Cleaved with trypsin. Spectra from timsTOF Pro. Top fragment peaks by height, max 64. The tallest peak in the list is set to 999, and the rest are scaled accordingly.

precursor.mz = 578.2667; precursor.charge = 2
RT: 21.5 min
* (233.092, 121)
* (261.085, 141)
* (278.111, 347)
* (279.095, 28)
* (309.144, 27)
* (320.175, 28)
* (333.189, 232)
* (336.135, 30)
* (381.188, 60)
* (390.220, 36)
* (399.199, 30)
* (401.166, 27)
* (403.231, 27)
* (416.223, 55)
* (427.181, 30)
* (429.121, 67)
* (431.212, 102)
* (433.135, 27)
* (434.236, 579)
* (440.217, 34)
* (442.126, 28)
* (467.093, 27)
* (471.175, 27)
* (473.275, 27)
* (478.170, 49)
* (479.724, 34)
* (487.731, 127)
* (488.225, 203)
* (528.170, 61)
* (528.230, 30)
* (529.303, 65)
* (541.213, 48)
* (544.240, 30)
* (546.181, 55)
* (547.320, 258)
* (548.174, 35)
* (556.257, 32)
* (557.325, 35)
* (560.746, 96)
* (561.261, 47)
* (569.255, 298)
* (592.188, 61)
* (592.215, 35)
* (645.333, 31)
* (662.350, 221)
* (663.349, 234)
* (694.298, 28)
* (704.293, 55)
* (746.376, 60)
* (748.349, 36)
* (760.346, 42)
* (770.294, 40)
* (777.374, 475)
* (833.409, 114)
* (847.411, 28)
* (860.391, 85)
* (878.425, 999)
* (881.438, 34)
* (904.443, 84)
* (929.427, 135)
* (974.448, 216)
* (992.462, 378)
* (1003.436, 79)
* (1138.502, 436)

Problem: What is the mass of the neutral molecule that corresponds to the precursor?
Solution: Applying (m/z − 1.00728) × 2 yields 1154.519 Da.

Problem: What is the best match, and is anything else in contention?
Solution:
1. YNTDDLTASR (very strong)

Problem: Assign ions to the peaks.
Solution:
y_3: 333.189
y_4: 434.236
y_5: 547.320
y_6: 662.350
y_7: 777.374
y_8: 878.425
y_9: 992.462
b_2: 278.111
y_4-H2O: 416.223
y_5-H2O: 529.303
y_7-NH3: 760.346
y_9-H2O: 974.448
y_9-H2O^2+: 487.731
y_9-NH3^2+: 488.225
b_2-NH3: 261.085
b_5-NH3: 592.188
b_6-H2O: 704.293
parent-H2O^2+: 569.255

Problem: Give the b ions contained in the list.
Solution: b2.

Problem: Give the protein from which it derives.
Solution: TonB-dependent outer membrane receptor (CCNA_02106, A0A0H3C874), residues 280 to 289.

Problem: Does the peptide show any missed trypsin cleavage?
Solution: It has none.

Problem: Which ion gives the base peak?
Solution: It is y_8 at m/z 878.425: the last 8 residues (TDDLTASR), charge 1+.